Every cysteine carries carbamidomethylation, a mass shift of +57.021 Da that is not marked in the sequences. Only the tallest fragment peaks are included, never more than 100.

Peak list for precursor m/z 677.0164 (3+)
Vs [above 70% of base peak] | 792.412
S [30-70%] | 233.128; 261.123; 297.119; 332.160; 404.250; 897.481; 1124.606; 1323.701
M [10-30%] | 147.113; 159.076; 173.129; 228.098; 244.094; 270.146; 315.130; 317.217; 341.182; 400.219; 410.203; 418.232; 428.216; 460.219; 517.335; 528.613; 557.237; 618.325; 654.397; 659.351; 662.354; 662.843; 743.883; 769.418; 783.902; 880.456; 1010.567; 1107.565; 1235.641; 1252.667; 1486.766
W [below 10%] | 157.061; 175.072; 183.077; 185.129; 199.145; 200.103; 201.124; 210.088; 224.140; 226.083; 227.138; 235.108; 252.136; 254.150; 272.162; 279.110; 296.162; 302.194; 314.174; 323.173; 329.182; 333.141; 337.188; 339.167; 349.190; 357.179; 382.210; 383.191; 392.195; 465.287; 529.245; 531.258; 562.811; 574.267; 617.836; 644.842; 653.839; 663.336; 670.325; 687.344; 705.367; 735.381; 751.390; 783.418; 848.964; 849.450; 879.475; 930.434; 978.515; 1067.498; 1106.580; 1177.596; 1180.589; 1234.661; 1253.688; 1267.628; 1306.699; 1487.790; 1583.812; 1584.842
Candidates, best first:
* ASSSLPYAQNLQDHLSGLK 99%
Molecular formula: C88H141N25O30
Calculated mass: 2028.0276 Da
Explained intensity: 68%
Bonds covered: 15 of 18
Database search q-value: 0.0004
Observed mass: 2028.027 Da
Residues whose order the peaks leave open: A1-S2, G17-L18
Peaks accounted for:
mz,ion
792.412,y(14)^2
233.128,int(PY-CO)
1124.606,y(10)
261.123,int(PY)
1323.701,y(12)
897.481,y(8)
404.250,y(4)
332.160,int(PYA)
654.397,y(6)
315.130,b(4)-H2O
769.418,y(7)
662.354,y(12)^2
159.076,b(2)
1010.567,y(9)
1235.641,y(11)-NH3
783.902,y(14)-NH3^2
743.883,y(13)^2
1252.667,y(11)
460.219,int(PYAQ)
880.456,y(8)-NH3
517.335,y(5)
244.094,int(QD)
317.217,y(3)
228.098,b(3)-H2O
1107.565,y(10)-NH3
428.216,b(5)-H2O
618.325,y(11)-NH3^2
1486.766,y(13)
147.113,y(1)
173.129,int(SL-CO)
1583.812,y(14)
200.103,int(AQ)
157.061,int(SS-H2O)
687.344,int(PYAQNL)
357.179,int(LQD)
783.418,y(14)-H2O^2
201.124,int(SL)
848.964,y(15)^2
653.839,y(12)-NH3^2
879.475,y(8)-H2O
175.072,int(SS)
562.811,y(10)^2
333.141,b(4)
617.836,y(11)-H2O^2
1234.661,y(11)-H2O
735.381,y(13)-NH3^2
235.108,int(YA)

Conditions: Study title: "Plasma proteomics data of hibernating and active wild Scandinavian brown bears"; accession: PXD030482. The sample was taken from Ursus arctos arctos. Recorded for this sample: material: blood plasma (EDTA); extract: 50K MWCO filter permeate. Cleavage enzyme: trypsin. Fragmentation by HCD; spectra measured on Q Exactive HF.